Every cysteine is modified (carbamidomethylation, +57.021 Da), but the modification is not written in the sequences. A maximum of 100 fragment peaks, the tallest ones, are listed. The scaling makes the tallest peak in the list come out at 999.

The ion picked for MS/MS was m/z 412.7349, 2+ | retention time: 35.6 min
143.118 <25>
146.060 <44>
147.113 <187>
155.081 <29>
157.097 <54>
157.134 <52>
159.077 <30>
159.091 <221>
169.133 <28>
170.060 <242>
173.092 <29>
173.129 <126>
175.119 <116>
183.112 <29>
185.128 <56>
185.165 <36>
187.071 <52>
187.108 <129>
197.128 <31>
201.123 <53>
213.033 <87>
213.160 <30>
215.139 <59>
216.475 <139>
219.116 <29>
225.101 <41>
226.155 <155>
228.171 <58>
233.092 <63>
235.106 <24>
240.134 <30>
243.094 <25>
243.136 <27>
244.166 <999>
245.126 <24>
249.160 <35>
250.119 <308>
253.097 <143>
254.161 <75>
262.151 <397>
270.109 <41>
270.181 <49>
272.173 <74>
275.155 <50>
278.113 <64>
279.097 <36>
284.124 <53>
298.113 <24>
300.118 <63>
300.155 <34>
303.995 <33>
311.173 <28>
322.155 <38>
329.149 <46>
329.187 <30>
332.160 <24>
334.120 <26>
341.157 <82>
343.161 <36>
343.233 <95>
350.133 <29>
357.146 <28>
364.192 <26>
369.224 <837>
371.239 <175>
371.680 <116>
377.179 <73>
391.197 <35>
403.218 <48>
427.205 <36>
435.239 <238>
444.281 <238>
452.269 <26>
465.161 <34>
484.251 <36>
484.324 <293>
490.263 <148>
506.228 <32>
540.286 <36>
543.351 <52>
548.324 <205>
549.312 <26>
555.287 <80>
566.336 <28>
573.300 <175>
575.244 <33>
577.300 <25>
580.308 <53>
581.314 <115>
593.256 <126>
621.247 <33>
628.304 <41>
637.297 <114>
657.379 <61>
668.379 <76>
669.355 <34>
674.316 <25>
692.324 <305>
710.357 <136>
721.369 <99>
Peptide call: GVLADPRP (0.90)
Monoisotopic mass: 823.4552 Da; Precursor error: +0.1 ppm; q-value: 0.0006; Source protein: Undifferentiated embryonic cell transcription factor 1 (UTF1, F1MEP4); Residues: 342-349; Protein's organism: Bos taurus; Neutral mass: 823.455 Da; Order not shown by the fragments: G1-V2, R7-P8
Assigned peaks:
157.10 → b2
254.16 → y2-18
270.18 → b3
272.17 → y2
369.22 → y3
484.25 → y4
555.29 → y5
668.38 → y6

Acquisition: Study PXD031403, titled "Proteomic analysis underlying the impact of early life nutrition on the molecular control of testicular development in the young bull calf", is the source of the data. Organism(s): Bos taurus. Recorded for this sample: material: testes parenchyma. Proteins were cut into peptides with trypsin. The instrument in this experiment was Q Exactive; ions were fragmented by HCD.